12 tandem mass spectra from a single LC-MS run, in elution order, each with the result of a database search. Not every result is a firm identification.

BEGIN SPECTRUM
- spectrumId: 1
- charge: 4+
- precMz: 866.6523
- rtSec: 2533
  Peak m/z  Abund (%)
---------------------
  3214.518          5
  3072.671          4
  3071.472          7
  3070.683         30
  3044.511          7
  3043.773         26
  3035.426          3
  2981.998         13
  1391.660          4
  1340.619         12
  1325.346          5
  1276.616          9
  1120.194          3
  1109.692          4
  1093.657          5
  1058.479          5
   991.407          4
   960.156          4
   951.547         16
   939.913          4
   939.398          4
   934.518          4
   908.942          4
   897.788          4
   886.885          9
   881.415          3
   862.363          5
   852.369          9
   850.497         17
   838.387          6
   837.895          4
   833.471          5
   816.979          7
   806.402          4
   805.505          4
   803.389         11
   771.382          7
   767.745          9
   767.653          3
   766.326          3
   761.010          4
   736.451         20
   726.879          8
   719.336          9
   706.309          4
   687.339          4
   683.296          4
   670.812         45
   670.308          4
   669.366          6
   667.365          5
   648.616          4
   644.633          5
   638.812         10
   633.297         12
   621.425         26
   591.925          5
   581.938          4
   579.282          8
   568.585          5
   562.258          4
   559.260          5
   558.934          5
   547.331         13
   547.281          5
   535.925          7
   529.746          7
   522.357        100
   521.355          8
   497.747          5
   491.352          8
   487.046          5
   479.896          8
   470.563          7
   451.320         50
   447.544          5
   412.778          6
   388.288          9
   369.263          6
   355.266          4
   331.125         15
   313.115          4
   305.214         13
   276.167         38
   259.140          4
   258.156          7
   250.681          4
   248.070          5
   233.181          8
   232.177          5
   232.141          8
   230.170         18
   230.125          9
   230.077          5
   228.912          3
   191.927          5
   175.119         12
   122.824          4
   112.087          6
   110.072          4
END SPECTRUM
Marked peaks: 451.320 (y1), 522.357 (y2), 621.425 (y3), 736.451 (y4), 850.497 (y5), 951.547 (y6), 1058.479 (b6), 529.746 (b6++), 579.282 (b7++), 852.369 (b13++), 568.585 (b13+++), 939.398 (b15++), 833.471 (y5-NH3), 934.518 (y6-NH3), 1340.619 (b10-H3PO4), 670.812 (b10-H3PO4++), 719.336 (b11-H3PO4++), 803.389 (b13-H3PO4++), 886.885 (b14-H2O++), 313.115 (internal TND-H2O), 331.125 (internal TND), 110.072 (imm(H)), 305.214 (cleaved tag)
Suggested sequence: (tmtpro)-GM(ox)HM(ox)HQVGGS(ph)PPASSTSSC(cam)SLTNDVAK(tmtpro) (confidence 0.90)
Bond coverage: 10 of 26 | Protein's organism: Mus musculus

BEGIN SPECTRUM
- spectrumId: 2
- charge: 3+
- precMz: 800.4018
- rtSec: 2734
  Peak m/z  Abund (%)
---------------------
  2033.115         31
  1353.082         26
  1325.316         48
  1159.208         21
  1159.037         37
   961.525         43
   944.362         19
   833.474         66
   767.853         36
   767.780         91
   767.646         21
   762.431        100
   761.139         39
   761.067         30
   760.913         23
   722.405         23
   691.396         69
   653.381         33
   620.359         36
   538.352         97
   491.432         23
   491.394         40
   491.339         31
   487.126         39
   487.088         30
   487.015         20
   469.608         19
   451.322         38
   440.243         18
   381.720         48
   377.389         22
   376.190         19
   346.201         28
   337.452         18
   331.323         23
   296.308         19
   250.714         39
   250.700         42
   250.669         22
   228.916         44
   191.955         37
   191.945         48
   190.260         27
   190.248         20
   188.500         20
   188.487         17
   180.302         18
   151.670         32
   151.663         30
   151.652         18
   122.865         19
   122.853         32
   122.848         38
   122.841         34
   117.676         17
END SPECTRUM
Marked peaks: 451.322 (y1), 538.352 (y2), 620.359 (b3), 691.396 (b4), 762.431 (b5), 833.474 (b6), 961.525 (b7)
Suggested sequence: (tmtpro)-SDIAAAQQSGM(ox)SLS(ph)NSK(tmtpro) (confidence 0.40); (tmtpro)-SDIAAAQQSGM(ox)S(ph)LSNSK(tmtpro) (confidence 0.25); (tmtpro)-SDIAAAQQS(ph)GM(ox)SLSNSK(tmtpro) (confidence 0.20)
The doubt is over which residue is modified.
Protein's organism: Mus musculus

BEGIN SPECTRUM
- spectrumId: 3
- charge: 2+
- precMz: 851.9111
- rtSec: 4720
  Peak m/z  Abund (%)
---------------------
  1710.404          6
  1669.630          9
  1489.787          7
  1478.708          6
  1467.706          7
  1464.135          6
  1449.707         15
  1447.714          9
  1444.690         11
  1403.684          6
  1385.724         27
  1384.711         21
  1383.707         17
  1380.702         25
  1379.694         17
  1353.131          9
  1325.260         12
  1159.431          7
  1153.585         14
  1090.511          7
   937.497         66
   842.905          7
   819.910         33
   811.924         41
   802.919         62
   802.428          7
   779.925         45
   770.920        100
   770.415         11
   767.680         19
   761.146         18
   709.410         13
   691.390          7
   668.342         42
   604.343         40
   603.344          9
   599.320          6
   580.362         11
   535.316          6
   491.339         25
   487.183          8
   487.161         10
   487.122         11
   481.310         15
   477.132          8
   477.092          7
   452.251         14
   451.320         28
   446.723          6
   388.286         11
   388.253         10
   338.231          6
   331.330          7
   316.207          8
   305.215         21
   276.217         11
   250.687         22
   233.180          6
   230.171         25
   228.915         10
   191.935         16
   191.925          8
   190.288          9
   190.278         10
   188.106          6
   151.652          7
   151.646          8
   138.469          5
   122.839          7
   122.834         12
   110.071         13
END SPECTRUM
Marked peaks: 451.320 (y1), 580.362 (y2), 709.410 (y3), 937.497 (y5), 452.251 (b1), 599.320 (b2), 691.390 (y3-H2O), 1153.585 (y7-H3PO4), 535.316 (b2-CH4SO), 668.342 (b3-H3PO4), 802.919 (precursor-H3PO4++), 819.910 (precursor-CH4SO++), 842.905 (precursor-H2O++), 487.183 (internal PMEE), 305.215 (cleaved tag)
Suggested sequence: (tmtpro)-M(ox)FS(ph)PMEEK(tmtpro) (confidence 0.99)
Bond coverage: 6 of 7 | Protein's organism: Mus musculus

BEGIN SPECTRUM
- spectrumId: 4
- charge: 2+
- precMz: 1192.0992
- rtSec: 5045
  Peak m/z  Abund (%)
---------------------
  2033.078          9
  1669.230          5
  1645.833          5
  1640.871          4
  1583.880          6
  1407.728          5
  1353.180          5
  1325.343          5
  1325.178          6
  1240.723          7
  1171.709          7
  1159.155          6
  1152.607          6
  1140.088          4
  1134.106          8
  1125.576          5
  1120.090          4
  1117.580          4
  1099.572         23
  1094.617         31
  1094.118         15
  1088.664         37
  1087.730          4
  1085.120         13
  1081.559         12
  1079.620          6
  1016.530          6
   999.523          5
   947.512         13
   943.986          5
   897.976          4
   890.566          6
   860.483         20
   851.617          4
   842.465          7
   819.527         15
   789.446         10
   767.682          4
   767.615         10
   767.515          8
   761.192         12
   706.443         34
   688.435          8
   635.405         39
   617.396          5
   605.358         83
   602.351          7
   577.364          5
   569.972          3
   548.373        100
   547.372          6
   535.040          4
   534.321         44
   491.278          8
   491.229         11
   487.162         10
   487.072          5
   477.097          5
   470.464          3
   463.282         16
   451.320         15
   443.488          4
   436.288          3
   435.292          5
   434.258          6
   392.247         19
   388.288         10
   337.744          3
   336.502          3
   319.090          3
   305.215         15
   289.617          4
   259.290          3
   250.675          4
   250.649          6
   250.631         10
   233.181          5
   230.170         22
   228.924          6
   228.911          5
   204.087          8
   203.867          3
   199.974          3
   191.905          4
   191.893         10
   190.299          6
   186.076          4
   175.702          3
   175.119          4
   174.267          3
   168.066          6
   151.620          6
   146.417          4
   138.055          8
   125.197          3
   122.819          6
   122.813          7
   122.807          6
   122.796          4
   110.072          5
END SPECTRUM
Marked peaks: 451.320 (y1), 548.373 (y2), 635.405 (y3), 706.443 (y4), 819.527 (y5), 890.566 (y6), 1088.664 (y8), 392.247 (b1), 463.282 (b2), 534.321 (b3), 605.358 (b4), 789.446 (b6), 860.483 (b7), 947.512 (b8), 617.396 (y3-H2O), 688.435 (y4-H2O), 1171.709 (y9-H3PO4), 842.465 (b7-H2O), 1016.530 (b9-H3PO4), 435.292 (a2), 577.364 (a4), 305.215 (cleaved tag)
Suggested sequence: (tmtpro)-SAAAPSASS(ph)T(ph)PTAIASPK(tmtpro) (confidence 0.95)
Bond coverage: 14 of 17 | Protein's organism: Mus musculus

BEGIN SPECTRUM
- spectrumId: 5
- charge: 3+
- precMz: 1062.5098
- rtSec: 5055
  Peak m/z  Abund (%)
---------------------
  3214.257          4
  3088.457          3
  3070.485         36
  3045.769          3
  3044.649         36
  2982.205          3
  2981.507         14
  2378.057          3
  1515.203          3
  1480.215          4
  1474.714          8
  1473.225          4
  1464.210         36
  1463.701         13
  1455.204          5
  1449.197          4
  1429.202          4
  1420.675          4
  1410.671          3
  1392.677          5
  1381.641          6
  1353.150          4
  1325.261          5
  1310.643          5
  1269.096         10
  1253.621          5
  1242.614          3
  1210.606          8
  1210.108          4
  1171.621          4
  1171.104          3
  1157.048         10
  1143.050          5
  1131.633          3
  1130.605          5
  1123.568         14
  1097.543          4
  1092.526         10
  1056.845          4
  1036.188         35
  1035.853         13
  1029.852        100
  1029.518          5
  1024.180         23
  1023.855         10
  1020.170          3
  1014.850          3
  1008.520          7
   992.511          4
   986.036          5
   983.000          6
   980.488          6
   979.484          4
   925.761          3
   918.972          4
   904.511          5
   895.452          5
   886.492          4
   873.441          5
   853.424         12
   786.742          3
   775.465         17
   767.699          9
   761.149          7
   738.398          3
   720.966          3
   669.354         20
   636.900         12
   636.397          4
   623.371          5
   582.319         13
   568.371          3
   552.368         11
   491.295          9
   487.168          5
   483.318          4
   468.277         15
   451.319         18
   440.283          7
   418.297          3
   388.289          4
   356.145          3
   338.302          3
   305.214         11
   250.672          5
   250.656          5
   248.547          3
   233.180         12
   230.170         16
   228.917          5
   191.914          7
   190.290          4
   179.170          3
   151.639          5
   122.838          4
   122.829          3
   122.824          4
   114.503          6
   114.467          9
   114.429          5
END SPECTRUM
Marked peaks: 451.319 (y1), 552.368 (y2), 873.441 (y5), 468.277 (b1), 582.319 (b2), 669.354 (b3), 895.452 (b5), 1008.520 (b6), 1123.568 (b7), 1381.641 (b9), 979.484 (b14++), 1092.526 (b16++), 1157.048 (b17++), 775.465 (y5-H3PO4), 904.511 (y6-H3PO4), 1130.605 (y8-H3PO4), 983.000 (y15-H3PO4++), 1210.108 (y19-H3PO4++), 1253.621 (y20-H3PO4++), 1310.643 (y21-H3PO4++), 1420.675 (b10-H2O), 440.283 (a1), 1029.852 (precursor-H3PO4+++), 1056.845 (precursor-NH3+++), 356.145 (internal PEE), 305.214 (cleaved tag), 1210.606 (y19-H3PO4++ iso1)
Suggested sequence: (tmtpro)-YNSPELDEEGYSIRPEEPGS(ph)TK(tmtpro) (confidence 0.98)
Bond coverage: 12 of 21 | Protein's organism: Mus musculus

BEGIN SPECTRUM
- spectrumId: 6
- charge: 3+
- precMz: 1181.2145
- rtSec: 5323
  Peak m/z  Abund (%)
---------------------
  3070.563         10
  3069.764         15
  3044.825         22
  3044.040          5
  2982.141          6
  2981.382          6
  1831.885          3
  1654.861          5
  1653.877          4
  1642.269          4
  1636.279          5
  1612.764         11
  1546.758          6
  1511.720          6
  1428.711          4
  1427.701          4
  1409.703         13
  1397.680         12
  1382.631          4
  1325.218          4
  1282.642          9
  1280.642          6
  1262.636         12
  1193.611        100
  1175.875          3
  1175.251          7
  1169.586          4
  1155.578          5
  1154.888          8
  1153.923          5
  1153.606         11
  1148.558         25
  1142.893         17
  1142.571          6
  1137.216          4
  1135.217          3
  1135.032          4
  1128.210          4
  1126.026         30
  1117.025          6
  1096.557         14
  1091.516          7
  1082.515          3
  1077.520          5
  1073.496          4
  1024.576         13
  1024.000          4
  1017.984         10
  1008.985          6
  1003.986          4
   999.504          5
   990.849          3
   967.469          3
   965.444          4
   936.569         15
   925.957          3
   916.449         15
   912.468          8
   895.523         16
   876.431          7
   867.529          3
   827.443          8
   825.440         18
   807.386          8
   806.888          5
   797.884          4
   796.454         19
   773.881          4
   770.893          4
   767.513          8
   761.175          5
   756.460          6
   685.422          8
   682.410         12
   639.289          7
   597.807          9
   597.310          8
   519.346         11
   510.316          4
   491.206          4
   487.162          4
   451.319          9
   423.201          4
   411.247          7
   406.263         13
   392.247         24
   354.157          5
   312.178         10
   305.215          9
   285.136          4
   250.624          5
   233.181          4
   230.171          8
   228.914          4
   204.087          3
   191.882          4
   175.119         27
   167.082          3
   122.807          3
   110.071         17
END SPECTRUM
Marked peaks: 175.119 (y1), 312.178 (y2), 411.247 (y3), 510.316 (y4), 825.440 (y7), 912.468 (y8), 999.504 (y9), 1096.557 (y10), 1193.611 (y11), 597.310 (y11++), 965.444 (y17++), 406.263 (b1), 519.346 (b2), 682.410 (b3), 796.454 (b4), 895.523 (b5), 1153.606 (b7), 1282.642 (b8), 1397.680 (b9), 1511.720 (b10), 1612.764 (b11), 1017.984 (b15++), 1091.516 (b16++), 1262.636 (y12-H3PO4), 1409.703 (y13-H3PO4), 1546.758 (y14-H3PO4), 773.881 (y14-H3PO4++), 1831.885 (y17-H3PO4), 916.449 (y17-H3PO4++), 1024.000 (y19-H3PO4++), 1008.985 (b15-H2O++), 1082.515 (b16-H2O++), 1126.026 (b17-H3PO4++), 867.529 (a5), 1148.558 (precursor-H3PO4+++), 285.136 (internal HF), 423.201 (internal PSTH), 110.071 (imm(H)), 305.215 (cleaved tag), 597.807 (y11++ iso1)
Suggested sequence: (tmtpro)-TLYNVEEEDNTPSTHFS(ph)PPSSPSMVVHR (confidence 0.99)
Bond coverage: 21 of 27 | Protein's organism: Mus musculus

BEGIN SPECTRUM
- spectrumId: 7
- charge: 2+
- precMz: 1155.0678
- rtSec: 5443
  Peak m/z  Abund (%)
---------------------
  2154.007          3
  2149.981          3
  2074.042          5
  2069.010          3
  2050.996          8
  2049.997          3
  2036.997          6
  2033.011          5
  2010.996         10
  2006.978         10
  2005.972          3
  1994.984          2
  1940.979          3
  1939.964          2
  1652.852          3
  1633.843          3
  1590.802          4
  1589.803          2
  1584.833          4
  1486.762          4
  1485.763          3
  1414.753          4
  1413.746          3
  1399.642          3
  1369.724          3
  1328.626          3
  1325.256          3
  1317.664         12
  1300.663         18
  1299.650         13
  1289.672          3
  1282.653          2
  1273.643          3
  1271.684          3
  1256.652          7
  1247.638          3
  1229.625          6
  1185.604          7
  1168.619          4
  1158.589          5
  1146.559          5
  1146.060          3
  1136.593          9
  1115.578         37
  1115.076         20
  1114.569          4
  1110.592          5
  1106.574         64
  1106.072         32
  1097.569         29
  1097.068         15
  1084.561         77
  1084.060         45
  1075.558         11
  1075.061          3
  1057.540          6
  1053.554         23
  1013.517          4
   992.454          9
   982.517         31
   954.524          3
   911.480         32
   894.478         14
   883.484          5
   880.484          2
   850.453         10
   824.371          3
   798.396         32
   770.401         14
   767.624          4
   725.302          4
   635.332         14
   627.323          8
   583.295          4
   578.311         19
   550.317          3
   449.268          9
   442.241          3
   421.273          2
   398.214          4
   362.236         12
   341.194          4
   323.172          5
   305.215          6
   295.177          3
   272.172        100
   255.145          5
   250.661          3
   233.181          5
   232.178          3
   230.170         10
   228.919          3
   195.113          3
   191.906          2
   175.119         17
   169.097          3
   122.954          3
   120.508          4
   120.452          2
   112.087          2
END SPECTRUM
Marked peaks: 175.119 (y1), 272.172 (y2), 725.302 (y6), 824.371 (y7), 992.454 (y9), 362.236 (b1), 449.268 (b2), 578.311 (b3), 635.332 (b4), 798.396 (b5), 911.480 (b6), 982.517 (b7), 1053.554 (b8), 1317.664 (b10), 1485.763 (b12), 1584.833 (b13), 255.145 (y2-NH3), 341.194 (y3-H3PO4), 442.241 (y4-H3PO4), 627.323 (y6-H3PO4), 894.478 (y9-H3PO4), 1057.540 (y10-H3PO4), 1158.589 (y11-H3PO4), 1229.625 (y12-H3PO4), 1300.663 (y13-H3PO4), 1413.746 (y14-H3PO4), 1633.843 (y16-H3PO4), 1136.593 (b9-H2O), 1299.650 (b10-H2O), 1939.964 (b17-H3PO4), 421.273 (a2), 550.317 (a3), 770.401 (a5), 883.484 (a6), 954.524 (a7), 1289.672 (a10), 1106.072 (precursor-H3PO4++), 1146.060 (precursor-H2O++), 169.097 (internal PA), 112.087 (imm(R-NH3)), 305.215 (cleaved tag), 1106.574 (precursor-H3PO4++ iso1), 1146.559 (precursor-H2O++ iso1), 1414.753 (y14-H3PO4 iso1), 1486.762 (b12 iso1), 1940.979 (b17-H3PO4 iso1)
Suggested sequence: (tmtpro)-GSEGYLAATYPAVGQTS(ph)PR (confidence 0.98)
Bond coverage: 13 of 18 | Protein's organism: Mus musculus

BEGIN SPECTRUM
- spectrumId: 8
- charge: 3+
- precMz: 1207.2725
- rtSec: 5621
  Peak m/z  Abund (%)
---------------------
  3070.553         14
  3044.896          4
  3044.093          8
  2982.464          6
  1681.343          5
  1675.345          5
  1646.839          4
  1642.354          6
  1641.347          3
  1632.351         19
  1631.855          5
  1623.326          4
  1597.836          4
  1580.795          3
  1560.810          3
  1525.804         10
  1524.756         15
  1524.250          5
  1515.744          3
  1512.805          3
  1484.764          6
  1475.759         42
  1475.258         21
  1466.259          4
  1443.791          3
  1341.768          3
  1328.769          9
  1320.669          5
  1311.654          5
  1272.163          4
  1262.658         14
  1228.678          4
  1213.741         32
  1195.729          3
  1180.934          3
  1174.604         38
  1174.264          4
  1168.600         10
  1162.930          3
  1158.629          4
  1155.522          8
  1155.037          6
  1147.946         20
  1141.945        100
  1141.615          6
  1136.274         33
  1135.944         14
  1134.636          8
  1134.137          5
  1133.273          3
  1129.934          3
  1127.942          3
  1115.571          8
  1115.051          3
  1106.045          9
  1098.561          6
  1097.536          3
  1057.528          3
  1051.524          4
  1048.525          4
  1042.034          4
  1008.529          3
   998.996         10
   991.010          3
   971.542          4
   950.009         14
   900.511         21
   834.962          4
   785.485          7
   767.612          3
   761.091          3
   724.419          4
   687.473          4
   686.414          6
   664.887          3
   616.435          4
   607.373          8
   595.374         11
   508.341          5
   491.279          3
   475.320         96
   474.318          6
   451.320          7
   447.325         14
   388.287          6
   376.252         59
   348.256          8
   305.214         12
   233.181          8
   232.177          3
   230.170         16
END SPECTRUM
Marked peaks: 451.320 (y1), 508.341 (y2), 595.374 (y3), 724.419 (y4), 1213.741 (y6), 607.373 (y6++), 1328.769 (y7), 664.887 (y7++), 1443.791 (y8), 998.996 (y12++), 376.252 (b1), 475.320 (b2), 686.414 (b4), 785.485 (b5), 900.511 (b6), 971.542 (b7), 1228.678 (b10), 1341.768 (b11), 1195.729 (y6-H2O), 1512.805 (y9-H3PO4), 834.962 (y10-H3PO4++), 950.009 (y12-H3PO4++), 1311.654 (y19-H3PO4++), 1524.250 (y23-H3PO4++), 1525.804 (b13-H3PO4), 1155.037 (b19-H3PO4++), 348.256 (a1), 447.325 (a2), 1174.604 (precursor-H3PO4+++), 305.214 (cleaved tag), 1524.756 (y23-H3PO4++ iso1)
Suggested sequence: (tmtpro)-AVPNVDAGSIIS(ph)DTERS(ph)DDGK(tmtpro)ESGK(tmtpro) (confidence 0.95)
Bond coverage: 16 of 24 | Protein's organism: Mus musculus

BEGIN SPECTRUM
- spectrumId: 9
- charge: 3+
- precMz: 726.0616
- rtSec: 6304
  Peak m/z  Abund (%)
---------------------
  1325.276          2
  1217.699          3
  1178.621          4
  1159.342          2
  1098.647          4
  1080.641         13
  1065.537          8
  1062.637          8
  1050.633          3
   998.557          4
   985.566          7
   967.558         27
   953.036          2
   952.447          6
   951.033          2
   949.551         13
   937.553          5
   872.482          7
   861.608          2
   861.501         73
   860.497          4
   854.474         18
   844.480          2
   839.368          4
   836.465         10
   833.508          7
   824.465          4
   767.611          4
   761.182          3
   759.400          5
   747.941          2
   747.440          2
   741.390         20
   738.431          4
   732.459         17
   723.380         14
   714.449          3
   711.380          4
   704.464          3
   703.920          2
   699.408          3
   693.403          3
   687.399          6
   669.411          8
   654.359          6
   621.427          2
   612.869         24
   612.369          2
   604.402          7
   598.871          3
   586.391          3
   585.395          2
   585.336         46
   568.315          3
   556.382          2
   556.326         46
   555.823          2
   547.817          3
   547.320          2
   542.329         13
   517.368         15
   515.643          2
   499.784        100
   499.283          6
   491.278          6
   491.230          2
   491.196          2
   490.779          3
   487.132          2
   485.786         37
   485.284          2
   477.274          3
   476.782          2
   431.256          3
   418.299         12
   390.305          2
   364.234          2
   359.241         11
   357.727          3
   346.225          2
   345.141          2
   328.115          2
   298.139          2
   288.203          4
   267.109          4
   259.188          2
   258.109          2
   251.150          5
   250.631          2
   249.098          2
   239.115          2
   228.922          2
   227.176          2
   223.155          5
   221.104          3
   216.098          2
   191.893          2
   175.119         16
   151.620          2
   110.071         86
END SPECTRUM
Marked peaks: 175.119 (y1), 288.203 (y2), 359.241 (y3), 585.336 (y5), 839.368 (y7), 952.447 (y8), 1065.537 (y9), 1178.621 (y10), 418.299 (b1), 517.368 (b2), 604.402 (b3), 732.459 (b4), 861.501 (b5), 998.557 (b6), 499.784 (b6++), 556.326 (b7++), 612.869 (b8++), 669.411 (b9++), 568.315 (y5-NH3), 654.359 (y6-H3PO4), 741.390 (y7-H3PO4), 854.474 (y8-H3PO4), 967.558 (y9-H3PO4), 1080.641 (y10-H3PO4), 1217.699 (y11-H3PO4), 586.391 (b3-H2O), 714.449 (b4-H2O), 844.480 (b5-NH3), 490.779 (b6-H2O++), 547.320 (b7-H2O++), 547.817 (b7-NH3++), 703.920 (b10-H2O++), 747.440 (b11-H3PO4++), 390.305 (a1), 704.464 (a4), 833.508 (a5), 693.403 (precursor-H3PO4+++), 216.098 (internal SQ), 223.155 (internal HL-CO), 227.176 (internal LL), 239.115 (internal EH-CO), 249.098 (internal EH-H2O), 251.150 (internal HL), 258.109 (internal QE), 267.109 (internal EH), 298.139 (internal PEA), 345.141 (internal SQE), 364.234 (internal HLL), 110.071 (imm(H)), 747.941 (b11-H3PO4++ iso1)
Suggested sequence: (tmtpro)-LVSQEHLLLSS(ph)PEALR (confidence 0.90); (tmtpro)-LVSQEHLLLS(ph)SPEALR (confidence 0.10)
The doubt is over which residue is modified.
Bond coverage: 13 of 15 | Protein's organism: Mus musculus

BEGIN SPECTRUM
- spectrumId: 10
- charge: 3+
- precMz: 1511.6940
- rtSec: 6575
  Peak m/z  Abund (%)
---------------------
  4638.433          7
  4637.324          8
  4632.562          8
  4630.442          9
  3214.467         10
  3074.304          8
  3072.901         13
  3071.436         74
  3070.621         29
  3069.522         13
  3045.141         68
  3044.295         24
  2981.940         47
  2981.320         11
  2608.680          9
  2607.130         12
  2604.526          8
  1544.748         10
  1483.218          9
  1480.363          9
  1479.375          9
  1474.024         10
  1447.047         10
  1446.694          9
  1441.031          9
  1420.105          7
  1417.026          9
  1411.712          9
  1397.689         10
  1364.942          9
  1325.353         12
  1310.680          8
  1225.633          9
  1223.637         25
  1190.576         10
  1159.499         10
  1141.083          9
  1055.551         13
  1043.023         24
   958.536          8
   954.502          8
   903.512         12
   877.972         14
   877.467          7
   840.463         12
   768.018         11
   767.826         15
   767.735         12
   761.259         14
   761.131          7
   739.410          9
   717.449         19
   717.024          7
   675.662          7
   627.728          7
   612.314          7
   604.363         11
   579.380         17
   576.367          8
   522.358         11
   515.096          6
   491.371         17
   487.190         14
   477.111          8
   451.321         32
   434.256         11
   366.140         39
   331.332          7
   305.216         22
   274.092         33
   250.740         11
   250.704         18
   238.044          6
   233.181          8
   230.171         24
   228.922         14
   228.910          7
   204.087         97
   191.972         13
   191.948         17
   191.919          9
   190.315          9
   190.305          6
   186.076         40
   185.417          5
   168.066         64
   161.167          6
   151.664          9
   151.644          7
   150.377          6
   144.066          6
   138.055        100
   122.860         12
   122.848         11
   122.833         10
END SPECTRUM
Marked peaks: 451.321 (y1), 522.358 (y2), 579.380 (y3), 739.410 (y4), 840.463 (y5), 954.502 (y6), 1055.551 (y7), 1223.637 (y9), 1310.680 (y10), 434.256 (b1), 604.363 (b3), 717.449 (b4), 903.512 (b6), 877.467 (b10++), 576.367 (a3), 305.216 (cleaved tag), 877.972 (b10++ iso1)
Suggested sequence: (tmtpro)-EGILADC(cam)EK(tmtpro)ETC(cam)S(ph)PVS(ph)EGEEFSSPATNTC(cam)GAK(tmtpro) (confidence 0.55); (tmtpro)-EGILADC(cam)EK(tmtpro)ET(ph)C(cam)S(ph)PVSEGEEFSSPATNTC(cam)GAK(tmtpro) (confidence 0.30); (tmtpro)-EGILADC(cam)EK(tmtpro)ET(ph)C(cam)SPVS(ph)EGEEFSSPATNTC(cam)GAK(tmtpro) (confidence 0.05)
The doubt is over which residue is modified.
Protein's organism: Mus musculus

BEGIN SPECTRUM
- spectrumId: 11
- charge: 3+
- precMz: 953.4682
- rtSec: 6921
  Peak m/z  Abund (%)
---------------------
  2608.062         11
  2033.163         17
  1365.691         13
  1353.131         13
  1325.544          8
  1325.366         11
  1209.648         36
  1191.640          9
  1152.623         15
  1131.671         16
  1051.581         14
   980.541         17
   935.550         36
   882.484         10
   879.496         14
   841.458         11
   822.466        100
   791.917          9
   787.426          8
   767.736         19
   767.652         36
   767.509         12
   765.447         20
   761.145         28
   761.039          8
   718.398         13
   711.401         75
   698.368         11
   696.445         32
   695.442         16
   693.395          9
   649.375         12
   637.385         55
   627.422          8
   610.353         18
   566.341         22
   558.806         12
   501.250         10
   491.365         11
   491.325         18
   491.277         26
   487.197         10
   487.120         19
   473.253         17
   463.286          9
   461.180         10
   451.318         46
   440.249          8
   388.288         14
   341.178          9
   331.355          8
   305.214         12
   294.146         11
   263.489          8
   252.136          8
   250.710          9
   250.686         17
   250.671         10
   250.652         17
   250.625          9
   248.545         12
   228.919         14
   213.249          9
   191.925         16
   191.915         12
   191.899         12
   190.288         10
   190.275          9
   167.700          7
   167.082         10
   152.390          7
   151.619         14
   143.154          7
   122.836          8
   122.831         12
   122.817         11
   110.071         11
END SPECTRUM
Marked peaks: 451.318 (y1), 637.385 (y3), 765.447 (y4), 822.466 (y5), 935.550 (y6), 1131.671 (y8), 566.341 (y8++), 698.368 (y10++), 463.286 (b2), 610.353 (b3), 711.401 (b4), 879.496 (b6), 980.541 (b7), 1051.581 (b8), 1152.623 (b9), 1209.648 (b10), 649.375 (y10-H3PO4++), 693.395 (b4-H2O), 1191.640 (b10-H2O), 1365.691 (b12-H3PO4), 461.180 (internal PS(ph)PV), 305.214 (cleaved tag)
Suggested sequence: (tmtpro)-SAFTPATATGSS(ph)PS(ph)PVLGQGEK(tmtpro) (confidence 0.95)
Bond coverage: 15 of 21 | Protein's organism: Mus musculus

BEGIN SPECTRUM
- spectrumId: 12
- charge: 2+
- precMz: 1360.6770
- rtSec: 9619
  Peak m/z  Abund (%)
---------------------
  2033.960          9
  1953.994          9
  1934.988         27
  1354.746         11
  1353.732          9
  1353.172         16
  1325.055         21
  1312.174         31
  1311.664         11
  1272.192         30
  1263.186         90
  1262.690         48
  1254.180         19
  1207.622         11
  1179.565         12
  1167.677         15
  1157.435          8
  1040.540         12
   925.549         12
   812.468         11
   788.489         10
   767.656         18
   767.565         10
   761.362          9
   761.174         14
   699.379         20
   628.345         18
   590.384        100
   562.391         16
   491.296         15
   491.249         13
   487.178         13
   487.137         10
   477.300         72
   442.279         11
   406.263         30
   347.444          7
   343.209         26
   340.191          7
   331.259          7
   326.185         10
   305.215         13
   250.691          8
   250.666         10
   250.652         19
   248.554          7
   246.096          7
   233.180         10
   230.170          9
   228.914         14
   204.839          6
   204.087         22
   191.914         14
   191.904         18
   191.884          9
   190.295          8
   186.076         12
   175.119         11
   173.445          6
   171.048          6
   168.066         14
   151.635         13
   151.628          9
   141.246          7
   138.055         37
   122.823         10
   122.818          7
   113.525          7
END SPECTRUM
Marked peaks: 175.119 (y1), 343.209 (y3), 442.279 (y4), 628.345 (y6), 699.379 (y7), 812.468 (y8), 925.549 (y9), 1167.677 (y11), 1353.732 (y13), 406.263 (b1), 477.300 (b2), 590.384 (b3), 788.489 (b5), 326.185 (y3-NH3), 562.391 (a3), 1311.664 (precursor-H3PO4++), 305.215 (cleaved tag), 1312.174 (precursor-H3PO4++ iso1), 1354.746 (y13 iso1)
Suggested sequence: (tmtpro)-TALPTS(ph)GS(ph)STGELELLAGEVPAR (confidence 0.25); (tmtpro)-TALPTS(ph)GSS(ph)TGELELLAGEVPAR (confidence 0.25); (tmtpro)-TALPTS(ph)GSST(ph)GELELLAGEVPAR (confidence 0.15); (tmtpro)-TALPTSGS(ph)S(ph)TGELELLAGEVPAR (confidence 0.10)
The doubt is over which residue is modified.

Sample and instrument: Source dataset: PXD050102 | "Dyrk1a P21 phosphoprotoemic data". The sample under study is from Mus musculus. The sample: material: whole brain; time: postnatal day 21; extract: phosphopeptide immunoaffinity enrichment. The protein sample was treated with trypsin for digestion. Peptides were fragmented with HCD and the spectra were recorded on Orbitrap Fusion.